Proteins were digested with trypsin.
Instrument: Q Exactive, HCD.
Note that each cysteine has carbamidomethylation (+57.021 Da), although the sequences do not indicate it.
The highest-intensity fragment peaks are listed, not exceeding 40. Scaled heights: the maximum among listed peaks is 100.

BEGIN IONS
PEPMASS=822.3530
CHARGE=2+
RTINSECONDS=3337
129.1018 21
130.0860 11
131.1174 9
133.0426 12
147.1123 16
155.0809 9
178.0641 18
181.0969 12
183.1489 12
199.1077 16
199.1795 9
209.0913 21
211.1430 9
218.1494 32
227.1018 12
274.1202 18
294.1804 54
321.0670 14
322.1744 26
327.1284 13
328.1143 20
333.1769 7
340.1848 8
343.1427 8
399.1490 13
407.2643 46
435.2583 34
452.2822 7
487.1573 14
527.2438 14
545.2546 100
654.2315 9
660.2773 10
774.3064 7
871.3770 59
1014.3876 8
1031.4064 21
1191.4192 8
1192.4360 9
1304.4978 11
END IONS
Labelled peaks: 147.11 is y1 +K, 218.15 is y2 +A, 333.18 is y3 +D, 545.25 is y5 +PD, 660.28 is y6 +D, 871.38 is y8 +PN, 1031.41 is y9 +C, 227.10 is b2 +EP, 340.18 is b3 +I, 129.10 is y1-H2O, 130.09 is y1-NH3, 527.24 is y5-H2O, 1014.39 is y9-NH3, 209.09 is b2-H2O, 322.17 is b3-H2O, 435.26 is b4-H2O, 199.11 is a2, 183.15 is internal PI-CO, 211.14 is internal PI, 274.12 is internal LC, 321.07 is internal CC, 327.13 is internal PND, 328.11 is internal DPD, 399.15 is internal PDDA, 487.16 is internal CPND, 654.23 is internal PNDPDD, 133.04 is imm C(cam)
Potential peptides:
#1 EPILCCPNDPDDAK | 99%
Modifications: only the fixed ones
Monoisotopic mass: 1642.6967 Da
Precursor error: -3.2 ppm
Share of listed intensity explained: 73%
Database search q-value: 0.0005
Precursor neutral mass: 1642.691 Da
Stretches of unproven order: E1-P2, L4-C5, P7-N8, P10-D11